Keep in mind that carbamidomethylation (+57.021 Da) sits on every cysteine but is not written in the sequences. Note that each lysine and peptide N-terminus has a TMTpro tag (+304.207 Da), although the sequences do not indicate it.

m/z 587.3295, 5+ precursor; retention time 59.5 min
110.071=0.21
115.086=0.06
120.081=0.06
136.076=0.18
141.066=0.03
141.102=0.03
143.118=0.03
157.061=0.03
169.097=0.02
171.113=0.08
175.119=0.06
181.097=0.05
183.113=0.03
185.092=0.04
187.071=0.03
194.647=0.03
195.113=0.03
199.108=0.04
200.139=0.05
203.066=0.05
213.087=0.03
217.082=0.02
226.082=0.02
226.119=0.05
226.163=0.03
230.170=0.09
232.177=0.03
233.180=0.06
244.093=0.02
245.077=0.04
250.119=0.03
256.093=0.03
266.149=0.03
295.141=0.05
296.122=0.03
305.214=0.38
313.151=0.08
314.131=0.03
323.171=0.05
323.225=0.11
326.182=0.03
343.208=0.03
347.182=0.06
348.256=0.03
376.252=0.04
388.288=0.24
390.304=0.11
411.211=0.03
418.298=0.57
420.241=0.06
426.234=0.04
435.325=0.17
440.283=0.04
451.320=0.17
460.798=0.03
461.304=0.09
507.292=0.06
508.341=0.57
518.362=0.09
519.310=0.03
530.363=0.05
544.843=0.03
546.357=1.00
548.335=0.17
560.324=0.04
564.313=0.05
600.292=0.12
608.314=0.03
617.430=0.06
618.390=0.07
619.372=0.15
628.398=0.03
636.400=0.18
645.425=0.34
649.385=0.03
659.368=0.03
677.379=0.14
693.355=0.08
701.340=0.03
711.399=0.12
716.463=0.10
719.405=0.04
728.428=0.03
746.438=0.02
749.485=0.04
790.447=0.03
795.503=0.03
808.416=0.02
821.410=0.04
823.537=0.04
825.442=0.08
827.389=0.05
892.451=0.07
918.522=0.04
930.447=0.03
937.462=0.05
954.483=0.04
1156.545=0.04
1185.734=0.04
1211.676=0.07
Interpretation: LQVASDENYKDPTNLQGK (0.99)
Formula: C110[13C]21H213N27[15N]6O41; Error: -0.4 ppm; Matched intensity: 60%; Bonds covered: 9 of 17; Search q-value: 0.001; Residues whose order the peaks leave open: S5-D6, E7-N14
Peak annotations: b2 546.357, b1 418.298, y2 508.341, intact tag 305.214, b3 645.425, imm. Y 136.076, y3 636.400, KD internal 548.335, y1 451.320, y3-NH3 619.372, YKD internal 711.399, a1 390.304, b4 716.463, a2 518.362, NYKD internal 825.442, VA internal 171.113, PTN internal 313.151, y3-H2O 618.390, a3 617.430, PTN-H2O internal 295.141, PT-H2O internal 181.097, SD internal 203.066, y4 749.485, DE internal 245.077, PTNL internal 426.234, DP-CO internal 185.092, b6 918.522, PT internal 199.108, DP internal 213.087, b3-NH3 628.398, y1^2+ 226.163, VA-CO internal 143.118, EN-H2O internal 226.082, EN internal 244.093, DE-CO internal 217.082, KDPT internal 746.438

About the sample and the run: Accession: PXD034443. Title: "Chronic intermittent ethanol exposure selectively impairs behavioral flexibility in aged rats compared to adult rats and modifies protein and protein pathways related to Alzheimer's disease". Sampled organism(s): Rattus norvegicus. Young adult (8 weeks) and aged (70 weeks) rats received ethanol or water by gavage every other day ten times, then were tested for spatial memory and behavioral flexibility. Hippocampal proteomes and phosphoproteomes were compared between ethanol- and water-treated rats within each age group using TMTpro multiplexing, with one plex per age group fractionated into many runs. Sample details: material: hippocampus; time: aged (70 weeks old at start); tmt mix: ethanol gavage and water gavage rats; fraction: 17. Digestion enzyme: trypsin. Instrument used: Q Exactive HF.